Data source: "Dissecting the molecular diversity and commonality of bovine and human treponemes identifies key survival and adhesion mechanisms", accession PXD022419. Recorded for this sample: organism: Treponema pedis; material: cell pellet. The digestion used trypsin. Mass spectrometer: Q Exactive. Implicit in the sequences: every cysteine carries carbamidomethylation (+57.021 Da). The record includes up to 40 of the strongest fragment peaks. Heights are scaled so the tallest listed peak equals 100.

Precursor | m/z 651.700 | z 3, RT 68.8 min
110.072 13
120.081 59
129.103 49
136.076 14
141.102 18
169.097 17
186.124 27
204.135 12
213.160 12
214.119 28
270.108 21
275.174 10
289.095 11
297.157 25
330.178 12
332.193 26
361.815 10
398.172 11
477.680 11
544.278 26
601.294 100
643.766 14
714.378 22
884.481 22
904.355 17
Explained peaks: 601.294 y7 | 120.081 imm(F) | 129.103 y1-H2O | 214.119 b2 | 186.124 a2 | 332.193 y4 | 544.278 y6 | 297.157 internal-PAGA | 884.481 y10 | 714.378 y8 | 270.108 internal-GPN[+0.9840] | 141.102 internal-PA-CO | 169.097 internal-PA | 204.135 y2 | 213.160 internal-IV | 275.174 y3
Leading candidate: VNFSIPAGAIVGIIGPN[+0.9840]GAGK, probability 90%
Modifications: deamidation on N17 | Elemental formula: C89H145N23O26 | Theoretical neutral mass: 1952.0731 Da | Backbone bonds with an ion: 8 of 20 | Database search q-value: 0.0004 | From protein: Energy-dependent translational throttle protein EttA (ettA, S5ZVB3) | Protein positions: 347-367 | Neutral mass: 1952.078 Da | Residues whose order the peaks leave open: V1-N2, F3-V11, G12-I13, P16-N17, G20-K21